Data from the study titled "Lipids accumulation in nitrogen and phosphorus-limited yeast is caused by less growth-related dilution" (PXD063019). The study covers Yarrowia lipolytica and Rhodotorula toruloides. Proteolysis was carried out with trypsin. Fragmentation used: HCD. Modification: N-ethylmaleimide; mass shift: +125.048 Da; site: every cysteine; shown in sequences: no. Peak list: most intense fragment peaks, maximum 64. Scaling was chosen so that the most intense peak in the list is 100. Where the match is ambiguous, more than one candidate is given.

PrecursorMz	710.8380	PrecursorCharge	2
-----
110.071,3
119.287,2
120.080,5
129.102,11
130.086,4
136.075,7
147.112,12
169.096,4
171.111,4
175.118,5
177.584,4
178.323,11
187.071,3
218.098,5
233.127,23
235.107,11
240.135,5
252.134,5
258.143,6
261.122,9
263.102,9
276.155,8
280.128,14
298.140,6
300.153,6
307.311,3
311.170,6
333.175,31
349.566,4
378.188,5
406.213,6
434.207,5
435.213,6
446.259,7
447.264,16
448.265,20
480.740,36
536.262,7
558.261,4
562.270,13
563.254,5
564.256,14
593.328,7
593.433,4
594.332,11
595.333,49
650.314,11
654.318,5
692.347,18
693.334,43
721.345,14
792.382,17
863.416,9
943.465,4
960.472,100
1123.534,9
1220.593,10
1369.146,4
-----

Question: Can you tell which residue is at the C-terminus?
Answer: R (arginine).

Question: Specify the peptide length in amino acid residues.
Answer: 14 residues in total.

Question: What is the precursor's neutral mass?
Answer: 1419.661 Da, the result of (m/z minus 1.00728) times 2.

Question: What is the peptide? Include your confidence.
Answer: (ac)-ASPYPAAAAESSTR, probability 99%

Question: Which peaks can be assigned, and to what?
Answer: Imm-Y (136.075), y1 (175.118), int. PAA (240.135), b3-H2O (280.128), b3 (298.140), int. PAAA (311.170), y10 2+ (480.740), b5 (558.261), y11 2+ (562.270), y6 (650.314), y13 2+ (654.318), y7 (721.345), y8 (792.382), y9 (863.416), y10-NH3 (943.465), y10 (960.472), y11 (1123.534), y12 (1220.593)

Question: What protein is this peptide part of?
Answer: methionine--tRNA ligase (FGENESH: predicted gene_3.344, A0A0K3CBL9, Rhodotorula toruloides), residues 2 to 15; number of other genes with the same peptide: 3.

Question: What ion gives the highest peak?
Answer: Peak m/z 960.472 -> y10: the last 10 residues (PAAAAESSTR), charge 1+.

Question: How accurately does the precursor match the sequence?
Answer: The calculated m/z comes out at 710.8388, for an error of -1.1 ppm.